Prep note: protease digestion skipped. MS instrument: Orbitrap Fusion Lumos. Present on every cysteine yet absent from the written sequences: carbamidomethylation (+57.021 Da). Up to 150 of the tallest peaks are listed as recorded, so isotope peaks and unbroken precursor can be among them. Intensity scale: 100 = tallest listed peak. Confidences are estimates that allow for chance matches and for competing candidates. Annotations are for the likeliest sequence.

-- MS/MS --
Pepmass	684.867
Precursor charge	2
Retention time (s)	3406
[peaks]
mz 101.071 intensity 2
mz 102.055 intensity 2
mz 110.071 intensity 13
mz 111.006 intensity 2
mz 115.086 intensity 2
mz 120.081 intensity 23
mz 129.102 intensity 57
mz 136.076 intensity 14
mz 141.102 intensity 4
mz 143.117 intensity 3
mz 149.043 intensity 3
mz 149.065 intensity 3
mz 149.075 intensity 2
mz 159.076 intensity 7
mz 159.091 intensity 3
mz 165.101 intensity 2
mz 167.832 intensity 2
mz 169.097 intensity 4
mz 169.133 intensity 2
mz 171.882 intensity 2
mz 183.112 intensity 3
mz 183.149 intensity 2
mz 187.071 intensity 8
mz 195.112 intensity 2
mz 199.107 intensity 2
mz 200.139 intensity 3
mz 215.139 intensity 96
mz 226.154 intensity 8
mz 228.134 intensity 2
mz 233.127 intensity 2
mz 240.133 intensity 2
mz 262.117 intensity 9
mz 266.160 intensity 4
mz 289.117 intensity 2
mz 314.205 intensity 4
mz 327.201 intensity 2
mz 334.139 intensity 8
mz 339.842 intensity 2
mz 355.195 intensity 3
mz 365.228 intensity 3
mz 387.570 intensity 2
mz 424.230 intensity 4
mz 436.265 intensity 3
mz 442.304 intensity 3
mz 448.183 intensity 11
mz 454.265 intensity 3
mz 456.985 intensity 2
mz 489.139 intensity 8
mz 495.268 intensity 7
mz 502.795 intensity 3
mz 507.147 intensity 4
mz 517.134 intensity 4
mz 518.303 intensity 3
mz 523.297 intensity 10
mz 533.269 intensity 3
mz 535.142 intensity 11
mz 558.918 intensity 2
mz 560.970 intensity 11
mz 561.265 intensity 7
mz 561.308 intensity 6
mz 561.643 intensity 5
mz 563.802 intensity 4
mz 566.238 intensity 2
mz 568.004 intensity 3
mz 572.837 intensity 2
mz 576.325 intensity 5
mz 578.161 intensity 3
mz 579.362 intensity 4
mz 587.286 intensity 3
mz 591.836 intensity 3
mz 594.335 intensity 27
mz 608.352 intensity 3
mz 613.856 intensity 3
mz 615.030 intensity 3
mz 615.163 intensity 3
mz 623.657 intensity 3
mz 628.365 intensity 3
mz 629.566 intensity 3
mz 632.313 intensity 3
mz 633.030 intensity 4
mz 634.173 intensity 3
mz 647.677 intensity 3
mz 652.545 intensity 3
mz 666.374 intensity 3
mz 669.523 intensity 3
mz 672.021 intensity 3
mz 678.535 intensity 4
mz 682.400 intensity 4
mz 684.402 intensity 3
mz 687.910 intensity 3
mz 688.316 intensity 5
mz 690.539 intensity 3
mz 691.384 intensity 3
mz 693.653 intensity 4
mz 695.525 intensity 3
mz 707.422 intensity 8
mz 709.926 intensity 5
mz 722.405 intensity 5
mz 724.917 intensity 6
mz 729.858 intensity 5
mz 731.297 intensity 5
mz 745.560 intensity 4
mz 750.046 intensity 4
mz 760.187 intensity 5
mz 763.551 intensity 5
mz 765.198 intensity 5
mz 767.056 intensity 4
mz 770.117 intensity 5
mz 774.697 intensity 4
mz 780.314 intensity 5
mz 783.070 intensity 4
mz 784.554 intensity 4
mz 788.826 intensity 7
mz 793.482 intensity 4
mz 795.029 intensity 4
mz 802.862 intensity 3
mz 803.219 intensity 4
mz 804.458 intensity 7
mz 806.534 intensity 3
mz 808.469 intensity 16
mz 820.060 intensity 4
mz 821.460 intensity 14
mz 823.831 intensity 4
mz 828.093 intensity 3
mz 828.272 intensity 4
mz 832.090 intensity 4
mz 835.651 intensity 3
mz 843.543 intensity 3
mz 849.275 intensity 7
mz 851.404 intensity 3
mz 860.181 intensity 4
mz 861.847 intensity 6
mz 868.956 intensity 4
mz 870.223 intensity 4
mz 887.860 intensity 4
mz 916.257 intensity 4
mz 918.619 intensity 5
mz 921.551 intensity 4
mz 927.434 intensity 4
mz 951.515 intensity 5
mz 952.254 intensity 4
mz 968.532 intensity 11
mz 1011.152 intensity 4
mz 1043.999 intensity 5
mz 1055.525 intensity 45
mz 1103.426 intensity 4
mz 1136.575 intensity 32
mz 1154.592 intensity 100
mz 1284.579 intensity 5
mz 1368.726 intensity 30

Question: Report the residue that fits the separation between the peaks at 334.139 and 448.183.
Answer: Subtraction gives 114.044, which matches the residue mass of asparagine (N) (114.043).

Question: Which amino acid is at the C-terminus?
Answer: Valine, written V.

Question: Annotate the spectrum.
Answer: 110.071 [H immonium] | 120.081 [F immonium] | 159.076 [a2] | 187.071 [b2] | 200.139 [int NL-CO] | 215.139 [y2] | 228.134 [int NL] | 262.117 [int FN] | 266.160 [int HK] | 314.205 [y3] | 334.139 [b3] | 365.228 [int HKV] | 424.230 [int SAHK] | 436.265 [int AHKV] | 442.304 [y4] | 448.183 [b4] | 518.303 [y10²⁺] | 533.269 [a5] | 561.265 [b5] | 579.362 [y5] | 591.836 [y11²⁺] | 808.469 [y8] | 921.551 [y9] | 927.434 [b9] | 1055.525 [b10] | 1136.575 [b11-H2O] | 1154.592 [b11] | 1368.726 [parent]

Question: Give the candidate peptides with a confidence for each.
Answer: DAFNLASAHKVPV
Match probability: 99%

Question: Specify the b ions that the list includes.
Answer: b2, b3, b4, b5, b9, b10 and b11.

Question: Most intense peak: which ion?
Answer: For m/z 1154.592, the assignment is b11: the first 11 residues (DAFNLASAHKV), charge 1+.

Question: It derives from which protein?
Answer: Aminopeptidase N (ANPEP, P15144, Homo sapiens), residues 664 to 676.